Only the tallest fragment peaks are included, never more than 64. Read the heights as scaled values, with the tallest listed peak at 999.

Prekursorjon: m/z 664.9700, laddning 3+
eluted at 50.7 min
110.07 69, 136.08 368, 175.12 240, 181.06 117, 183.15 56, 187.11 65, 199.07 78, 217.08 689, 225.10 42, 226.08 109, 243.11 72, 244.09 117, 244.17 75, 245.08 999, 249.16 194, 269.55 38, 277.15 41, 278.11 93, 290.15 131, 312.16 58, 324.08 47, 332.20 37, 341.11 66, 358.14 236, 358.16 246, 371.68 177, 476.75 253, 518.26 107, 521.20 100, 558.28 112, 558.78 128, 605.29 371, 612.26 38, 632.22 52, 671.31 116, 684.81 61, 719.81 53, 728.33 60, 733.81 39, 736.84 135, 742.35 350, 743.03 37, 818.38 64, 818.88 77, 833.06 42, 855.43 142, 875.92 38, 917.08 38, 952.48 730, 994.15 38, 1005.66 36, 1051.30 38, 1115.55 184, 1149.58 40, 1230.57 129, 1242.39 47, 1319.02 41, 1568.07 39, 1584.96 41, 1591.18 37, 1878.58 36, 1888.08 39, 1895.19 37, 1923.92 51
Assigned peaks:
175.12  y1
290.15  y2
518.26  y4
605.29  y5
742.35  y6
371.68  y6(2+)
855.43  y7
952.48  y8
476.75  y8(2+)
1115.55  y9
558.28  y9(2+)
1230.57  y10
736.84  y12(2+)
818.38  y13(2+)
245.08  b2
358.16  b3
671.31  y11-17(2+)
728.33  y12-17(2+)
217.08  a2
187.11  int. SV
225.10  int. HS
243.11  int. NQ
244.09  int. QD
249.16  int. LY-28
277.15  int. LY
278.11  int. YN
358.14  int. NQD
521.20  int. YNQD
110.07  immonium H
136.08  immonium Y
558.78  y9(2+) M+1
818.88  y13(2+) M+1
Best candidate: DELYNQDYPIHSVEDR
Confidence: 0.99
Chemical formula: C86H125N23O32
Precursor mass error: +1.0 ppm
Bond coverage: 12 of 15
Protein: Glycine amidinotransferase, mitochondrial (GATM, P50440)
Residues: 220-235
Organism: Homo sapiens
Precursor neutral mass: 1991.888 Da

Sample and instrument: Material from Homo sapiens was analysed. Experimental condition: clinical group: histologically normal; time: adult; material: pancreas; extract: basic reversed-phase peptide fractionation; method: basic reversed-phase fractionation, LTQ Orbitrap Elite; fraction: 20. Note that fragmentation was by HCD.